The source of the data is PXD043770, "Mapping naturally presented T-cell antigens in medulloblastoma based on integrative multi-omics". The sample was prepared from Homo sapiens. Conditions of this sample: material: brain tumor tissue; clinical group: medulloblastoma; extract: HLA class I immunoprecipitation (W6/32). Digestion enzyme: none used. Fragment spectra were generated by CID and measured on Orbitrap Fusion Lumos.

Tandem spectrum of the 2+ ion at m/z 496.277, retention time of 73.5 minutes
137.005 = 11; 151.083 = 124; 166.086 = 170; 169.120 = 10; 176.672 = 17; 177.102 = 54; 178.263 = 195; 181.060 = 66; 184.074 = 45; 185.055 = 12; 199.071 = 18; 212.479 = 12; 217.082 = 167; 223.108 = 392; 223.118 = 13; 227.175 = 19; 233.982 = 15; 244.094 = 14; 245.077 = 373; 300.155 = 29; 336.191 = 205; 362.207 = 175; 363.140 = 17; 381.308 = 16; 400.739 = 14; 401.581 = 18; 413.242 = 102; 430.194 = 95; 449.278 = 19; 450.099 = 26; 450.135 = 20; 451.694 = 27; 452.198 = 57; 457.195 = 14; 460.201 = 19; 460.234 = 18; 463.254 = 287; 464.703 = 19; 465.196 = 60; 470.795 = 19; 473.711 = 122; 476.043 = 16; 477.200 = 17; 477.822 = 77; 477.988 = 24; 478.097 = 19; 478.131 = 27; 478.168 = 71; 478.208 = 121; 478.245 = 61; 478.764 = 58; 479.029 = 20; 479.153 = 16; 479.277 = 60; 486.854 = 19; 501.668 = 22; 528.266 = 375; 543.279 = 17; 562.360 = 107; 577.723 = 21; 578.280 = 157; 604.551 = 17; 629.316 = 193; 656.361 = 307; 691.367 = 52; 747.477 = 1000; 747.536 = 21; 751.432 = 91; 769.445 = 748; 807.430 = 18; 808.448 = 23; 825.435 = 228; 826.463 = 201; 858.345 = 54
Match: DEGKLLIGF 99%
PTMs: none; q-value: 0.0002; Protein: Syntaxin-binding protein 5 (STXBP5, Q5T5C0); Protein positions: 207-215; Protein's organism: Homo sapiens; Observed mass: 990.539 Da
Assignments:
166.086 → y1
217.082 → a2
223.108 → y2
227.175 → internal LL
245.077 → b2
336.191 → y3
430.194 → b4
449.278 → y4
543.279 → b5
562.360 → y5
656.361 → b6
747.477 → y7
751.432 → b7-H2O
769.445 → b7
826.463 → b8